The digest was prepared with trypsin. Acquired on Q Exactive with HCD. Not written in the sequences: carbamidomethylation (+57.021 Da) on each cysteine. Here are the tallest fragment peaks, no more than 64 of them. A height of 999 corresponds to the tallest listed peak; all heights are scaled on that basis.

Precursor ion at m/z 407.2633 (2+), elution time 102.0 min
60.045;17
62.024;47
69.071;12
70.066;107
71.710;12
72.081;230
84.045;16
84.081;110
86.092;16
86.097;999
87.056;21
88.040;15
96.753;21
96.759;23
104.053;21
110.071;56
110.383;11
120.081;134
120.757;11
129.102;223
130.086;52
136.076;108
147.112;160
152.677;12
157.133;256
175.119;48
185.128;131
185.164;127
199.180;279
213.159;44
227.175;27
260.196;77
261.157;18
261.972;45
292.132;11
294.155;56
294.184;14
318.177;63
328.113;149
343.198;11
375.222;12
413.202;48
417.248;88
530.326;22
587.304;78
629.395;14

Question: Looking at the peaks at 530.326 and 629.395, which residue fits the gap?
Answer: The gap amounts to 99.069; the matching residue is valine (V) at residue mass 99.068.

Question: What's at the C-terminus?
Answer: K (lysine).

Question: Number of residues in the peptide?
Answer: 8 amino acid residues.

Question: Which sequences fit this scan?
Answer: {"ALVIVGNK": 0.99}

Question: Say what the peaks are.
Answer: {"86.097": "immonium L/I", "157.133": "a2", "72.081": "immonium V", "129.102": "y1-H2O", "147.112": "y1", "185.128": "b2", "185.164": "int LV-CO", "84.081": "immonium K-NH3", "417.248": "y4", "318.177": "y3", "130.086": "y1-NH3", "213.159": "int LV", "530.326": "y5", "87.056": "immonium N", "261.157": "y2", "629.395": "y6"}